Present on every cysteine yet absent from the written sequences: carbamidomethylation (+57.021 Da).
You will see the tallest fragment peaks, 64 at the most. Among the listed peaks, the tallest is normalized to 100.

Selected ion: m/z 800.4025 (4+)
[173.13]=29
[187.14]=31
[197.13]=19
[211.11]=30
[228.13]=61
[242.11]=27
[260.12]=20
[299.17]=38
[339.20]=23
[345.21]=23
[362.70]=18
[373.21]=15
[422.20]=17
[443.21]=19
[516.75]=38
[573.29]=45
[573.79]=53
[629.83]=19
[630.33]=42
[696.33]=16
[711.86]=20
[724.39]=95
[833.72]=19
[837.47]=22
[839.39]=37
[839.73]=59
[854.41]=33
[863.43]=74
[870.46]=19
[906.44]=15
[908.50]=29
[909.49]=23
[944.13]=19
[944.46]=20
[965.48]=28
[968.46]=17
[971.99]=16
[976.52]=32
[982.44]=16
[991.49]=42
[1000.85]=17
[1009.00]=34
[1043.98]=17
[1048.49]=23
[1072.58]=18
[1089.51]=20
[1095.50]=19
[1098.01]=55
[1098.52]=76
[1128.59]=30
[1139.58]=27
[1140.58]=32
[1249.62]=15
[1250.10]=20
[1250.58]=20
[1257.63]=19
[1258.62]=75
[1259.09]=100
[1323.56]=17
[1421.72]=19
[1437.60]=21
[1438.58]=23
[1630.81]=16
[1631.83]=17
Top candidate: VQAALTVPSHPYGITLLNCDGHSMTLGW[+31.9898]K
Confidence: 35%
Also possible: something unlisted (confidence 65%)
Observed mass: 3197.581 Da
Ion assignments: b2-NH3 (211.11) | b2 (228.13) | b3 (299.17) | y3 (422.20) | y22^3 (839.39) | y7 (854.41) | y8 (991.49) | y9 (1048.49) | y19-NH3^2 (1089.51) | y19^2 (1098.01) | y22-NH3^2 (1250.10) | y11 (1323.56) | y12 (1437.60)

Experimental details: The specimen is from Mus musculus. Sample details: material: tibialis anterior muscle (pooled); extract: diGly (K-ε-GG) ubiquitin remnant peptide enrichment. Protease: trypsin. Run on Orbitrap Fusion Lumos, fragmented with HCD.